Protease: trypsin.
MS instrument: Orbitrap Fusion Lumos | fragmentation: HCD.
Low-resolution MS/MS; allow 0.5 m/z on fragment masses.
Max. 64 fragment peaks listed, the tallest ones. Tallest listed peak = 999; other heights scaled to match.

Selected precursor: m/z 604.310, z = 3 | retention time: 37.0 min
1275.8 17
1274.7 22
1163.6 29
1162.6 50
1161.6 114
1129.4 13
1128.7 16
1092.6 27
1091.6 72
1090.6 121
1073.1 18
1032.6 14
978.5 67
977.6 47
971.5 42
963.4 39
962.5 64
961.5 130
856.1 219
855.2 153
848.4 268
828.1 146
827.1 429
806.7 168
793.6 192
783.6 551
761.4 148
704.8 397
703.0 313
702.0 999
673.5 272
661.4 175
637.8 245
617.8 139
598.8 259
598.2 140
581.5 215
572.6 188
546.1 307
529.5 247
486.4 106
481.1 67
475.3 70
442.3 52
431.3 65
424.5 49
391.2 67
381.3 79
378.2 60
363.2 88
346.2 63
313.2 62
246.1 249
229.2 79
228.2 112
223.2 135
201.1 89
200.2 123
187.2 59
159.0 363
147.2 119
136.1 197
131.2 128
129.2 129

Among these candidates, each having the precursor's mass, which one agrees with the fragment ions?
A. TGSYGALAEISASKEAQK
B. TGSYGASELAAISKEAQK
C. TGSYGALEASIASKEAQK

TGSYGALAEISASKEAQK, listed as A.

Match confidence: 99%
What each peak is: 129.2 y1-H2O, 131.2 a2, 136.1 Y immonium, 147.2 y1, 159.0 b2, 228.2 b3-H2O, 246.1 b3, 346.2 y3, 391.2 b4-H2O, 475.3 y4, 481.1 y9++, 546.1 y10++, 581.5 y11++, 637.8 y12++, 673.5 y13++, 702.0 y14++, 761.4 y7, 783.6 y15++, 827.1 y16++, 848.4 y8, 855.2 y17++, 961.5 y9, 962.5 y9 M+1, 1090.6 y10, 1091.6 y10 M+1, 1161.6 y11, 1162.6 y11 M+1, 1274.7 y12, 1275.8 y12 M+1